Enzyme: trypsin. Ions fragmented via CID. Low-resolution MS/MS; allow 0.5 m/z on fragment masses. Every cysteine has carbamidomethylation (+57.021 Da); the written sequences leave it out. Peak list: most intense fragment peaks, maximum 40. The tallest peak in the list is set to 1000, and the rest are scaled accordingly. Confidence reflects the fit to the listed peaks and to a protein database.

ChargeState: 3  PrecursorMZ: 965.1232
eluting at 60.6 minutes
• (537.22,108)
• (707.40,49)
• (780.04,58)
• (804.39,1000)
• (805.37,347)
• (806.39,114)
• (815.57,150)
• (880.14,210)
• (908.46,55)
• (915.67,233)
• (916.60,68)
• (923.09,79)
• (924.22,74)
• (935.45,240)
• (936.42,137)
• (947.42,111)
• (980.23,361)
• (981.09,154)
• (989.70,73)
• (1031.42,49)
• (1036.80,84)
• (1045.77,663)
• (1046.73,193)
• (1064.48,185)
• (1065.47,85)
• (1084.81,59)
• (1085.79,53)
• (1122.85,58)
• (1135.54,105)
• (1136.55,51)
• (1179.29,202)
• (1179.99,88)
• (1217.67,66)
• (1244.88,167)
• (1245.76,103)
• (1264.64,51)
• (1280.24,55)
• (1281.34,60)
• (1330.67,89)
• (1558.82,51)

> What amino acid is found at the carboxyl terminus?
R (arginine).

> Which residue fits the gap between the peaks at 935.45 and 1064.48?
Observed difference: 129.03. Matching residue: glutamate (E). Residue mass: 129.04.

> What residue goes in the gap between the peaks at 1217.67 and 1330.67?
The residue mass of leucine or isoleucine (L/I) is 113.08, which matches the gap of 113.00.

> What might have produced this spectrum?
1) DIAEADFGRLEIDLAEAEMPGLMACR (0.99)

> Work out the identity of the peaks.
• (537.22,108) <y4>
• (707.40,49) <y6>
• (780.04,58) <b14^2>
• (804.39,1000) <y7>
• (805.37,347) <y7 13C>
• (806.39,114) <?>
• (815.57,150) <b15^2>
• (880.14,210) <b16^2>
• (908.46,55) <?>
• (915.67,233) <b17^2>
• (916.60,68) <?>
• (923.09,79) <?>
• (924.22,74) <?>
• (935.45,240) <y8>
• (936.42,137) <y8 13C>
• (947.42,111) <a9>
• (980.23,361) <b18^2>
• (981.09,154) <?>
• (989.70,73) <?>
• (1031.42,49) <?>
• (1036.80,84) <b19-H2O^2 or b19-NH3^2>
• (1045.77,663) <b19^2>
• (1046.73,193) <?>
• (1064.48,185) <y9>
• (1065.47,85) <y9 13C>
• (1084.81,59) <?>
• (1085.79,53) <?>
• (1122.85,58) <b21^2>
• (1135.54,105) <y10>
• (1136.55,51) <y10 13C>
• (1179.29,202) <b22^2>
• (1179.99,88) <?>
• (1217.67,66) <b11>
• (1244.88,167) <b23^2>
• (1245.76,103) <?>
• (1264.64,51) <y11>
• (1280.24,55) <b24^2>
• (1281.34,60) <?>
• (1330.67,89) <b12>
• (1558.82,51) <b14>

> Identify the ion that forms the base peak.
The peak at m/z 804.39 belongs to y7, i.e. the last 7 residues (PGLMACR), charge 1+.

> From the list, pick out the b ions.
b11, b12, b14, b15, b16, b17, b18, b19, b21, b22, b23 and b24.

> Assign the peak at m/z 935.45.
Ion: y8. m/z: 935.45. Corresponds to the last 8 residues (MPGLMACR), charge 1+.